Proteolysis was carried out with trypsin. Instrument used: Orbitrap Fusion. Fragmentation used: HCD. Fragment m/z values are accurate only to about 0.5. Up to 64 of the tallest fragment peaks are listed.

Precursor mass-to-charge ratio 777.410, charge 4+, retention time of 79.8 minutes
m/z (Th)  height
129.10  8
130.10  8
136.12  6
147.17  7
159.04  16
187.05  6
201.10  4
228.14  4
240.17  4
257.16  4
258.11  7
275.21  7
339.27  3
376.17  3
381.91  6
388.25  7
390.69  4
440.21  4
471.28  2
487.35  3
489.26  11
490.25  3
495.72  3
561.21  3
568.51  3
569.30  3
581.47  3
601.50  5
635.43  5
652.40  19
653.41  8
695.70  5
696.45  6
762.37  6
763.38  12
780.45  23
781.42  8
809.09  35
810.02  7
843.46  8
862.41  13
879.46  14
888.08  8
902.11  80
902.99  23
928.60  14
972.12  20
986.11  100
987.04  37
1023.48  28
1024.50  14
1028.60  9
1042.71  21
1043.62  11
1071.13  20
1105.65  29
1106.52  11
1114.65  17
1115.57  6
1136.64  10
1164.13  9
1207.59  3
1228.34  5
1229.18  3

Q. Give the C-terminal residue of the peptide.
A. Lysine, written K.

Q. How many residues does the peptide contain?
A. Number of residues: 26.

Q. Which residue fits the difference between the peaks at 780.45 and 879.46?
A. The gap equals 99.01 and corresponds to valine (V), which has a residue mass of 99.07.

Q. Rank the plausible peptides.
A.
  SLNRIYDQMLRPEWPALGSVQYTIQK, 99%

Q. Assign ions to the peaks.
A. 129.10: y1-H2O | 136.12: imm Y | 147.17: y1 | 159.04: imm W | 201.10: b2 | 257.16: y2-H2O | 258.11: y2-NH3 | 275.21: y2 | 388.25: y3 | 390.69: y6²⁺ | 440.21: y7²⁺ | 489.26: y4 | 490.25: y4 iso1 | 495.72: b8²⁺ | 561.21: b9²⁺ | 652.40: y5 | 653.41: y5 iso1 | 762.37: y6-H2O | 763.38: y6-NH3 | 780.45: y6 | 781.42: y6 iso1 | 809.09: b13²⁺ | 862.41: b7 | 879.46: y7 | 902.11: b14²⁺ | 986.11: b16²⁺ | 1023.48: y9 | 1024.50: y9 iso1 | 1042.71: b17²⁺ | 1071.13: b18²⁺ | 1105.65: b19-H2O²⁺ | 1114.65: b19²⁺ | 1136.64: y10 | 1164.13: b20²⁺ | 1207.59: y11 | 1228.34: b21²⁺

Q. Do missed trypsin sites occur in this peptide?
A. Count: 1. Location: after R4.

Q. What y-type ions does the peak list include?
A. y1, y2, y3, y4, y5, y6, y7, y9, y10 and y11.

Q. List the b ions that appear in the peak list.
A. b2, b7, b8, b9, b13, b14, b16, b17, b18, b19, b20 and b21.

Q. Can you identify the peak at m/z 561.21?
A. The signal at m/z 561.21 corresponds to b9²⁺, namely the first 9 residues (SLNRIYDQM), charge 2+.